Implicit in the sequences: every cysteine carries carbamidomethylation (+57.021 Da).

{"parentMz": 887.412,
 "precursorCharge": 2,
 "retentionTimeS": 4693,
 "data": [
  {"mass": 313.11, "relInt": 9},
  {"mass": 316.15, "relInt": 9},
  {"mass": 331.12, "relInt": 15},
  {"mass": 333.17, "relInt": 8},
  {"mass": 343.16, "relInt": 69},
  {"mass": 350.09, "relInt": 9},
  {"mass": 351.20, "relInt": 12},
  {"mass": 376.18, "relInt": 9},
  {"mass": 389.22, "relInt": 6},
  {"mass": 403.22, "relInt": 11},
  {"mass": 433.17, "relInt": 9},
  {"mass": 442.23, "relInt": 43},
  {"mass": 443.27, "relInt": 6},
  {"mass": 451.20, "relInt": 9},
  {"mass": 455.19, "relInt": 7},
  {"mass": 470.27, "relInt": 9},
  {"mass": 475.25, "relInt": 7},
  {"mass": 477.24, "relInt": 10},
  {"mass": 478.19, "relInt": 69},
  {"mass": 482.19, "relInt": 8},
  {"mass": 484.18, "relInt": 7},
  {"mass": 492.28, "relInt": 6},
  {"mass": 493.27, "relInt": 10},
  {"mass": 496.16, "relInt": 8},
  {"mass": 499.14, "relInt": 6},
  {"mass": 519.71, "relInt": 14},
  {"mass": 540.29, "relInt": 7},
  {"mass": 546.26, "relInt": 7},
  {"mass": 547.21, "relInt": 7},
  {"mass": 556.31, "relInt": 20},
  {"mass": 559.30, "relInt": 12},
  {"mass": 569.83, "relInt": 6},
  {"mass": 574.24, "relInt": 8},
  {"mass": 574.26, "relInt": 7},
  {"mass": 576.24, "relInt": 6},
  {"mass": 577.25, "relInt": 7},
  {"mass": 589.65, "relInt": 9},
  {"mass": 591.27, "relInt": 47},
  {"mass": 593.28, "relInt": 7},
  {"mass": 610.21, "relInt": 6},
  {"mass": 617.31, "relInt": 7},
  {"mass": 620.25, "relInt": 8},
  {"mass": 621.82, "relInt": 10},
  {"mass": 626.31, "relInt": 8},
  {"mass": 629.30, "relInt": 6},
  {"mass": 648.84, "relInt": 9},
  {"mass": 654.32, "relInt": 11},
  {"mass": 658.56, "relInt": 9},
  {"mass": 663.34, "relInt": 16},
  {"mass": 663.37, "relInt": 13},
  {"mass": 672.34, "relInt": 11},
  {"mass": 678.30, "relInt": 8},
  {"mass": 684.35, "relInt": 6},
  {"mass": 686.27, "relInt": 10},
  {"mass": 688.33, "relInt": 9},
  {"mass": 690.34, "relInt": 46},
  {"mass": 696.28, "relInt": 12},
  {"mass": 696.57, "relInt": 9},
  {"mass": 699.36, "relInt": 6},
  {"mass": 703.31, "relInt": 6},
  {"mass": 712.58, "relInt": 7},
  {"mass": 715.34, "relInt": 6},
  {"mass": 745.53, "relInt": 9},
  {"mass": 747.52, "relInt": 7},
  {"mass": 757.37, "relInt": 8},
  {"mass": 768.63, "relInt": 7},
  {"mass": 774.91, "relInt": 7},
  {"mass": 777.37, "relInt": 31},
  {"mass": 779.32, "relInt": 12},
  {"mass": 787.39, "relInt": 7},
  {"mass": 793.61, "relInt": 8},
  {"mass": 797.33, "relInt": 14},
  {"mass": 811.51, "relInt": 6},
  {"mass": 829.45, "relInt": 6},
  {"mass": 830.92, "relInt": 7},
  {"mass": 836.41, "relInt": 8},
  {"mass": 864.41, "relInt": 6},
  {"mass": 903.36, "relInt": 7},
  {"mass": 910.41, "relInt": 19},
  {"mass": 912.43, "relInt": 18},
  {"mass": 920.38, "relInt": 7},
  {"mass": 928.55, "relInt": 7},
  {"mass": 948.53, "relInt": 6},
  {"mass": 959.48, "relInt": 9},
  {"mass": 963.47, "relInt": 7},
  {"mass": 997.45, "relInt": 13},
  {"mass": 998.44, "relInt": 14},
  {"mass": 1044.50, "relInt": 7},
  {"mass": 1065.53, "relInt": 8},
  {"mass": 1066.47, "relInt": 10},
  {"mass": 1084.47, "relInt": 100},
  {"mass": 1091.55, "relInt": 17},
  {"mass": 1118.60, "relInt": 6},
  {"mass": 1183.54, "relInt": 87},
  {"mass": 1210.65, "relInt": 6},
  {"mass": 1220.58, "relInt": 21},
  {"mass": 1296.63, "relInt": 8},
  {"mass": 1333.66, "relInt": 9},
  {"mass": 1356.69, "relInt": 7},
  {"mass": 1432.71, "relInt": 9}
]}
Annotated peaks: 351.20: y3 +FGK; 696.28: y6 +DDD; 797.33: y7 +T; 910.41: y8 +L; 997.45: y9 +S; 1084.47: y10 +S; 1183.54: y11 +V; 1296.63: y12 +L; 331.12: b3 +DSQ; 478.19: b4 +F; 591.27: b5 +L; 690.34: b6 +V; 777.37: b7 +S; 864.41: b8 +S; 779.32: y7-H2O; 1066.47: y10-H2O; 313.11: b3-H2O; 574.24: b5-NH3; 672.34: b6-H2O; 959.48: b9-H2O; 836.41: a8; 389.22: int QFL; 998.44: y9 M+1
Best candidate: DSQFLVSSLTDDDFGK (prob. 99%)
Mods: none | Chemical formula: C77H116N18O30 | Monoisotopic mass: 1772.8105 Da | Intensity explained: 43% | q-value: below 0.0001 | Source protein: Nuclear transcription factor, X-box binding like 1 (NFXL1, F1MPV5) | Species: Bos taurus | Residues whose order the peaks leave open: D1-Q3, F14-K16

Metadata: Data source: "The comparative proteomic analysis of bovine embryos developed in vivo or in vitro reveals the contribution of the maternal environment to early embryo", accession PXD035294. Organism(s): Bos taurus. The sample: material: pool of 4 embryos; time: 8-12 cell stage. The peptides result from digestion with trypsin. The spectra were recorded on timsTOF.